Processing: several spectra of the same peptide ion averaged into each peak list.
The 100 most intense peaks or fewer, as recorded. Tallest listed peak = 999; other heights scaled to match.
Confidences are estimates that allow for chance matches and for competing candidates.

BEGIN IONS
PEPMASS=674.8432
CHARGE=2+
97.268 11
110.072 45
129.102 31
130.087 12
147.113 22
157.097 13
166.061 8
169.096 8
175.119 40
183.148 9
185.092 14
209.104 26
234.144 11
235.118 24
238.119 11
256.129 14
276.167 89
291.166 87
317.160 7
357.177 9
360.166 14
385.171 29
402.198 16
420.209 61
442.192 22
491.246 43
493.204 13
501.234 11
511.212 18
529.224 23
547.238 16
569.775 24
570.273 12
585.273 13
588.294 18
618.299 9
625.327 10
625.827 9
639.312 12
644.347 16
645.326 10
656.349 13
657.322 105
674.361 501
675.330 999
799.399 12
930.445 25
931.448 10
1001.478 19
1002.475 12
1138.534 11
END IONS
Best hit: IPHAMTLHGDTR (0.99)
Chemical formula: C57H93N19O17S; Calculated mass: 1347.6718 Da; Explained intensity: 13%; Order not fixed by the main ion series: T6-L7, H8-D10
Fragment assignments: 110.072 imm. H, 175.119 y(1), 183.148 a(2), 276.167 y(2), 317.160 b(6)-H2O²⁺, 569.775 y(10)²⁺, 570.273 y(10)²⁺ isotope, 585.273 y(5), 618.299 y(11)²⁺, 799.399 y(7), 930.445 y(8), 931.448 y(8) isotope, 1001.478 y(9), 1002.475 y(9) isotope, 1138.534 y(10)

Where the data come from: This sample is of Escherichia coli origin. The peptide ions were fragmented by HCD.